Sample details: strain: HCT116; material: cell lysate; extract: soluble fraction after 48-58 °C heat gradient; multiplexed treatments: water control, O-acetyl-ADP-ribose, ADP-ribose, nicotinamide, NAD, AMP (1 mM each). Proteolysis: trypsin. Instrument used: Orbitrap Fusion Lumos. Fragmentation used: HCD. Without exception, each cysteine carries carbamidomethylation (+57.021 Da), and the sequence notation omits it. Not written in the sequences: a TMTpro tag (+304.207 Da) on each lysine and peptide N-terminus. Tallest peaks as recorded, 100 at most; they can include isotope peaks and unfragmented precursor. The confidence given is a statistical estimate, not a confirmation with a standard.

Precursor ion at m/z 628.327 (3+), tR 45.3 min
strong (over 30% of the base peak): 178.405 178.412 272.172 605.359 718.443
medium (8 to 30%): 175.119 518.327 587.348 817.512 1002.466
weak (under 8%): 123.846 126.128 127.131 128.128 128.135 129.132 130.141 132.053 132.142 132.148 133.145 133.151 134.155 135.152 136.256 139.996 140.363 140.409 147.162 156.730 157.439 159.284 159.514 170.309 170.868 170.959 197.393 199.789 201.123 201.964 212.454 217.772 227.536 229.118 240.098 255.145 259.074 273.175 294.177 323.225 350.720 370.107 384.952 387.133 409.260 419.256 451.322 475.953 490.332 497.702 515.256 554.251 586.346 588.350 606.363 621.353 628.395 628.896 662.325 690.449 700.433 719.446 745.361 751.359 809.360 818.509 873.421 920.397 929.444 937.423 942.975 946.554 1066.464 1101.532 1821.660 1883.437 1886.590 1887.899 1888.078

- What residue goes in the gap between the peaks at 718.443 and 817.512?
  The two peaks differ by 99.069; this matches valine (V), residue mass 99.068.

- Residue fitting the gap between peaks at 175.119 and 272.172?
  It works out to 97.053, which fits proline (P) (residue mass 97.053).

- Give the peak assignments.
  reporter 126.128, reporter 127.131, reporter 128.128, reporter 128.135, reporter 129.132, reporter 130.141, reporter 132.142, reporter 132.148, reporter 133.145, reporter 133.151, reporter 134.155, reporter 135.152, y1 175.119, internal-SL 201.123, internal-VE 229.118, y2-NH3 255.145, y2 272.172, y2 M+1 273.175, b2 419.256, a3 490.332, y4 515.256, b3 518.327, b4-H2O 587.348, b4-H2O M+1 588.350, b4 605.359, b4 M+1 606.363, y5 662.325, a5 690.449, b5-H2O 700.433, b5 718.443, b5 M+1 719.446, y6-CH4SO 745.361, y6 809.360, b6 817.512, b6 M+1 818.509, y7-CH4SO 873.421, y7-NH3 920.397, y7 937.423, b7 946.554, y8-CH4SO 1002.466, y8 1066.464, y9-CH4SO 1101.532

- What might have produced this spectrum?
  * GGVSLVEQM[+15.9949]FQDPR: 99%

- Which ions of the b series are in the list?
  b2, b3, b4, b5, b6 and b7.

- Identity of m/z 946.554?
  m/z 946.554 is assigned as b7, that is, the first 7 residues (GGVSLVE), charge 1+.